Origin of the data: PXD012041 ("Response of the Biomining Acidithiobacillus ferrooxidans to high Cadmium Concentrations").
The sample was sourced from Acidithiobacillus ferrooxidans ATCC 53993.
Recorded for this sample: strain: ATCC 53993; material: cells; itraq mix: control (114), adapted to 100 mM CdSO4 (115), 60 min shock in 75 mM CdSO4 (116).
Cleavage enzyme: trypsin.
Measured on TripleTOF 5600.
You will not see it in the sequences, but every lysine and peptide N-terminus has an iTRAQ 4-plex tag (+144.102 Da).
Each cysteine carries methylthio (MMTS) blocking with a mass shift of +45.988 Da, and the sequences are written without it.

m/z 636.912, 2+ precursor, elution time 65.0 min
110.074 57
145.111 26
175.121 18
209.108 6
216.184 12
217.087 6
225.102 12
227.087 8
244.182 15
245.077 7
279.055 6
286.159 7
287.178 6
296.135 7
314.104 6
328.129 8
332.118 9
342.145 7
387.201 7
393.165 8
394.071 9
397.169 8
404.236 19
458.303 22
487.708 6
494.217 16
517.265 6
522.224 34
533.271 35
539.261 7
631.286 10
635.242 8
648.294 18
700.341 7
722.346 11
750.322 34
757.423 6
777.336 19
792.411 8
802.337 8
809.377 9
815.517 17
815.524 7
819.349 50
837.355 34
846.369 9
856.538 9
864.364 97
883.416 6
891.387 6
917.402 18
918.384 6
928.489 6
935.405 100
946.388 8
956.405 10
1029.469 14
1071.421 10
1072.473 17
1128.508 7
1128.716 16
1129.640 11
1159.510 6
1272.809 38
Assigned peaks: y1 +R at 175.121; y4 +IAV at 458.303; y8 at 856.538; b5 at 815.524
Candidate: KVLADIAVR - high, 90%
PTMs: only the fixed ones; Elemental formula: C52[13C]6H105N15[15N]2O14; Cleavages seen: 3 of 8; Protein's organism: Acidithiobacillus ferrooxidans; Residues the ladder does not order: V2-D5, I6-V8
Probable second peptide in the scan: VCEDLSHASEDETQR/3 at m/z 636.94, with y4 at 533.271; y5 at 648.294; y6 at 777.336; b6 at 837.355; y7 at 864.364; y8 at 935.405; y9 at 1072.473